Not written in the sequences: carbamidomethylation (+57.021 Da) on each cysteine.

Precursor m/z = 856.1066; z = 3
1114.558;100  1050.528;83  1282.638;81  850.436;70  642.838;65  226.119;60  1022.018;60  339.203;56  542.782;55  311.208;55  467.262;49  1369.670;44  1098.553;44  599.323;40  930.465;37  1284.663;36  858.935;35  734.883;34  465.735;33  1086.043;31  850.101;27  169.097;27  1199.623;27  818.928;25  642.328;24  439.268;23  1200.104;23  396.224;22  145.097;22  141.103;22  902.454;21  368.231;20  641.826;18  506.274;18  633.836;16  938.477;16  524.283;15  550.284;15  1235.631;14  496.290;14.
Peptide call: PAGLGAGPAASPHLSPSPAPSTASSAPGR
Conf.: fairly confident, 90%
Calculated mass: 2565.2936 Da
Intensity explained: 92%
Source protein: Roundabout homolog 3 (ROBO3, Q96MS0)
Observed mass: 2565.298 Da
Matched peaks:
141.103 a2
169.097 b2
226.119 b3
311.208 a4
339.203 b4
368.231 a5
396.224 b5
439.268 a6
465.735 y10++
467.262 b6
496.290 a7
506.274 b7-H2O
524.283 b7
542.782 b13++
599.323 b14++
633.836 b15-H2O++
641.826 y14++
642.328 y14++ 13C
642.838 b15++
734.883 b17++
818.928 b19++
850.101 prec-H2O+++
850.436 b11
858.935 y18++
902.454 y19++
930.465 y10
1022.018 y22++
1050.528 y23++
1086.043 y24++
1098.553 y12
1114.558 y25++
1282.638 y14
1284.663 b15
1369.670 y15

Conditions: Organism of origin: Homo sapiens. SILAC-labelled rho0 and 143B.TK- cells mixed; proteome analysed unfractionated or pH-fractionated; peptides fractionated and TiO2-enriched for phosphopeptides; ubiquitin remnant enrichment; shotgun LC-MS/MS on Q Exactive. Recorded for this sample: material: cells; strain: 143B.TK- and its rho0 derivative (mixed); method: SILAC labelling, Q Exactive; silac mix: rho0 cells versus parental 143B.TK- cells. The enzyme used for digestion was trypsin. Fragmentation technique: HCD.